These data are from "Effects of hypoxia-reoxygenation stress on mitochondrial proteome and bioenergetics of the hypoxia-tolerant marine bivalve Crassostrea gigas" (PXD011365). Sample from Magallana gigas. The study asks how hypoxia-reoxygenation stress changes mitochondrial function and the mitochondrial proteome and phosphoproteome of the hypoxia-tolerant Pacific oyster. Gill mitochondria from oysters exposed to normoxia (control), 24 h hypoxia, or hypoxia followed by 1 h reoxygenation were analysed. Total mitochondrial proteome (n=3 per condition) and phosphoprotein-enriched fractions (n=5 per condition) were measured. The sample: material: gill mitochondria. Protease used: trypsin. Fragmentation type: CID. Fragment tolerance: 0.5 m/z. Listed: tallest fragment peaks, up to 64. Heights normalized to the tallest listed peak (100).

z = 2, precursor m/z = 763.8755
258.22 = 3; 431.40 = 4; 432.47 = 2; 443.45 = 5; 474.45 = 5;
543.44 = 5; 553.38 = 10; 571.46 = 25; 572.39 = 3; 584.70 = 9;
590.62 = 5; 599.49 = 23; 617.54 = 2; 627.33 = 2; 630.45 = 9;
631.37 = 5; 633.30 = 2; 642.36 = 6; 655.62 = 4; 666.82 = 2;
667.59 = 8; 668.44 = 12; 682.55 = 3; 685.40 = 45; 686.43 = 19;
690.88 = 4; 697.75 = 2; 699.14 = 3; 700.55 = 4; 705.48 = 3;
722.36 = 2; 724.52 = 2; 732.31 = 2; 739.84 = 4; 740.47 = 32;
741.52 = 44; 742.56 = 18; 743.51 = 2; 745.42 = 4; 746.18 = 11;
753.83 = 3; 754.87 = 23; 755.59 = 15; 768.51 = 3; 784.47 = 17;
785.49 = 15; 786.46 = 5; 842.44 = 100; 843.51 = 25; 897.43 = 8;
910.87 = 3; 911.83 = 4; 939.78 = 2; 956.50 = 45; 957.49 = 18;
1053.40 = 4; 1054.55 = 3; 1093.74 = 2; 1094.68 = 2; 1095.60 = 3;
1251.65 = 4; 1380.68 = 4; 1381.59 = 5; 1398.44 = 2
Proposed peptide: SLEGSRPDNPPTEK 0.99
Mods: none | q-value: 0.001 | Observed mass: 1525.736 Da
Ion assignments: {"571.46": "y5", "685.40": "y6", "897.43": "y8", "599.49": "y11^2", "630.45": "b6", "842.44": "b8", "956.50": "b9", "1251.65": "b12", "1380.68": "b13", "258.22": "y2-H2O", "553.38": "y5-H2O", "668.44": "y6-NH3", "754.87": "precursor-H2O^2", "572.39": "y5 iso1", "631.37": "b6 iso1", "686.43": "y6 iso1", "843.51": "b8 iso1", "957.49": "b9 iso1"}